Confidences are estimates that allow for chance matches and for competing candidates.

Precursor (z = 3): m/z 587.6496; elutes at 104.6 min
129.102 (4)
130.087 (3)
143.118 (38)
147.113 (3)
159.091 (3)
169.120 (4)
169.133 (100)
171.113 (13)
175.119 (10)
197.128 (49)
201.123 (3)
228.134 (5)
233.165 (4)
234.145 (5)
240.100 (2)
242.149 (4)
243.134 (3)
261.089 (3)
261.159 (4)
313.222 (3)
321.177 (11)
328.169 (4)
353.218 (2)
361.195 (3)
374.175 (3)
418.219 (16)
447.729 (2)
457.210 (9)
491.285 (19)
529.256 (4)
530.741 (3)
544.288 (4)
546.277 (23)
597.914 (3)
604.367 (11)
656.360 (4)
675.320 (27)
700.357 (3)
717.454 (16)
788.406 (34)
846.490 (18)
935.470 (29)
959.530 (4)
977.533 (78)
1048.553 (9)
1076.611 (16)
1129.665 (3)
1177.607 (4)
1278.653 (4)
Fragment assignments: 175.119 -> y1 | 361.195 -> y2 | 418.219 -> y3 | 546.277 -> y4 | 675.320 -> y5 | 788.406 -> y6 | 935.470 -> y7 | 1048.553 -> y8 | 1177.607 -> y9 | 1278.653 -> y10 | 171.113 -> b2 | 228.134 -> b3 | 529.256 -> y4-NH3 | 143.118 -> a2 | 242.149 -> GLA internal | 159.091 -> immonium W
First choice: GIGLAATEIFLEQGWR
P(correct): 0.99
Calculated mass: 1759.9257 Da
Error: +0.7 ppm
Matched intensity: 36%
Cleavages seen: 12 of 15
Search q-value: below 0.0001
Protein match: Short-chain dehydrogenase/reductase SDR (Pden_4822, A1BBI9)
Protein positions: 12-27

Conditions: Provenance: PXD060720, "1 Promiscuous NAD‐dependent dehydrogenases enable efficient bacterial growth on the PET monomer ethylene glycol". Sample source (organism): Paracoccus denitrificans SD1. Sample conditions: material: cells. The enzyme used for digestion was trypsin. Spectra from Orbitrap Exploris 480, fragmentation method HCD.